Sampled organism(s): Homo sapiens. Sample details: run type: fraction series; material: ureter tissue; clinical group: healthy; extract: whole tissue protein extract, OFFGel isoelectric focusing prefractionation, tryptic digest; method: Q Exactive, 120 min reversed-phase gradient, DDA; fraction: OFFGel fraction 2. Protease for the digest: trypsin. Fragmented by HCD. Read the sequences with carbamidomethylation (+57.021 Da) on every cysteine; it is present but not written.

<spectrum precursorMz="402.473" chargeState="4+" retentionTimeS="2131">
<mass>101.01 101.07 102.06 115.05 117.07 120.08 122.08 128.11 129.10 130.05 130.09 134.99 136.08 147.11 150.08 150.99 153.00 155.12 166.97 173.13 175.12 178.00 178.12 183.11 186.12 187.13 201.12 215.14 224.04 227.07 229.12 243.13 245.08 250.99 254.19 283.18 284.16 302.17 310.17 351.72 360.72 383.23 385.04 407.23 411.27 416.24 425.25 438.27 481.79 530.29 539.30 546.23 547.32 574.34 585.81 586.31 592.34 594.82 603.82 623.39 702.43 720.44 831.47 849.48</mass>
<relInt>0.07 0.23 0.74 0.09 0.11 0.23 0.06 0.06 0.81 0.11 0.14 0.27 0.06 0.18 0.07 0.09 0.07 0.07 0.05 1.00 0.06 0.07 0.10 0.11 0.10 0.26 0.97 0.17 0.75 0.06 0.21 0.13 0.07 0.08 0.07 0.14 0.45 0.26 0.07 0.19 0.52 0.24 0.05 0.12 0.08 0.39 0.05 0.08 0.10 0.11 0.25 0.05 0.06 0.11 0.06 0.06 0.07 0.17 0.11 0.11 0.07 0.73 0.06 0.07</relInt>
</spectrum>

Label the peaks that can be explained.
147.11 -> y1 +K | 310.17 -> y2 +Y | 438.27 -> y3 +K | 623.39 -> y5 +GK | 720.44 -> y6 +P | 360.72 -> y6^2 | 849.48 -> y7 +E | 425.25 -> y7^2 | 481.79 -> y8^2 +L | 539.30 -> y9^2 +D | 603.82 -> y10^2 +E | 201.12 -> b2 +TV | 302.17 -> b3 +T | 129.10 -> y1-18 | 130.09 -> y1-17 | 831.47 -> y7-18 | 416.24 -> y7-18^2 | 530.29 -> y9-18^2 | 594.82 -> y10-18^2 | 183.11 -> b2-18 | 284.16 -> b3-18 | 383.23 -> b4-18 | 173.13 -> a2 | 186.12 -> int(GK) | 215.14 -> int(LE-28) | 227.07 -> int(ED-18) | 229.12 -> int(VE) | 243.13 -> int(LE) | 245.08 -> int(ED) | 283.18 -> int(PGK) | 411.27 -> int(PGKK) | 574.34 -> int(PGKKY) | 102.06 -> imm(E) | 136.08 -> imm(Y)

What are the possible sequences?
1. TVTVEDLEPGKKYK	secure

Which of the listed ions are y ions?
y1, y2, y3, y5, y6, y7, y8, y9 and y10.

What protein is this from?
Tenascin-X (TNXB, P22105), residues 3501 to 3514.

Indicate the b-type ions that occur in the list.
b2 and b3.